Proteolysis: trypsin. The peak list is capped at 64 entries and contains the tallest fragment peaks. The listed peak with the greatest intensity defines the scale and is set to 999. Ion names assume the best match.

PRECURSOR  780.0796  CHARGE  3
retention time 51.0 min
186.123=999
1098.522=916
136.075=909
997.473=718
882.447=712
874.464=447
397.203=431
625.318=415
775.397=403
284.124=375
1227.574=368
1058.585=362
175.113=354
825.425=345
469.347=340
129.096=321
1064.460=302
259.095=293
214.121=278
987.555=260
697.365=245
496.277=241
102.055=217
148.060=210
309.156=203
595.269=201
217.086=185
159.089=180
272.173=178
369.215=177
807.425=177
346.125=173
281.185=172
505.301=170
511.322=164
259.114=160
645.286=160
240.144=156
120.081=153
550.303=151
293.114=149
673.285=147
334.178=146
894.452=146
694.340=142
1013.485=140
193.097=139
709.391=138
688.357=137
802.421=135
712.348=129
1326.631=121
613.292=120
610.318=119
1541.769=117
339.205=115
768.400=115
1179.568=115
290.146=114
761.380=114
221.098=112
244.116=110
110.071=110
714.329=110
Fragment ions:
102.055 a1
613.292 b5
688.357 y6
714.329 b6
775.397 y7
874.464 y8
987.555 y9
1013.485 b9
1058.585 y10
Best match: ENQQITLGEPGIAIVSNANEIK
ID confidence: fairly confident
Mods: none | Theoretical neutral mass: 2337.2176 Da | Bond coverage: 8 of 21 | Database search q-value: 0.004 | Residues whose order the peaks leave open: E1-I5, L7-E9, P10-I12, N17-K22